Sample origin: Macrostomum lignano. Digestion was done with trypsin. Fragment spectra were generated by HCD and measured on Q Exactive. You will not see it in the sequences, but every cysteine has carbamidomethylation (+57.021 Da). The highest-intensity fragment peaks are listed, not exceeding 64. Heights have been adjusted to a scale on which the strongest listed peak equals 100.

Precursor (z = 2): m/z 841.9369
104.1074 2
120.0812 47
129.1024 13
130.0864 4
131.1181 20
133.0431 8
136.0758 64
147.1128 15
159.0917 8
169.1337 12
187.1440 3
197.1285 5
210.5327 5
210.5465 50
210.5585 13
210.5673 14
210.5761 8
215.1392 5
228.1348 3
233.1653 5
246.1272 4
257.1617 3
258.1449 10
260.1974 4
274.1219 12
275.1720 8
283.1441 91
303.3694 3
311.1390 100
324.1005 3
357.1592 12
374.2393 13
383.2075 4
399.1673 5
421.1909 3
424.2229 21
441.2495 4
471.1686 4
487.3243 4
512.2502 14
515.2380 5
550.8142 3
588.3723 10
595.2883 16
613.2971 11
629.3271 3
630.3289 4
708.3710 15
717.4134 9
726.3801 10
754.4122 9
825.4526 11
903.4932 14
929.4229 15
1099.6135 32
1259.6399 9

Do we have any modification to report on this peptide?
No modifications to list.

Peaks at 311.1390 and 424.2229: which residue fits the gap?
It works out to 113.0839, which fits leucine or isoleucine (L/I) (residue mass 113.0841).

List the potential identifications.
YFLCPVWETIVQK [99%]

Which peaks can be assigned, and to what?
120.0812 is immonium F | 129.1024 is y1-H2O | 130.0864 is y1-NH3 | 133.0431 is immonium C(cam) | 136.0758 is immonium Y | 147.1128 is y1 | 159.0917 is immonium W | 169.1337 is internal PV-CO | 187.1440 is internal TI-CO | 197.1285 is internal PV | 215.1392 is internal TI | 228.1348 is internal VQ | 246.1272 is internal LC-CO | 257.1617 is y2-H2O | 258.1449 is y2-NH3 | 274.1219 is internal LC | 275.1720 is y2 | 283.1441 is a2 | 311.1390 is b2 | 357.1592 is internal CPV | 374.2393 is y3 | 383.2075 is internal PVW | 421.1909 is internal FLC | 424.2229 is b3 | 487.3243 is y4 | 512.2502 is internal PVWE | 588.3723 is y5 | 613.2971 is internal PVWET | 630.3289 is y10^2 | 717.4134 is y6 | 726.3801 is internal PVWETI | 903.4932 is y7 | 1099.6135 is y9 | 1259.6399 is y10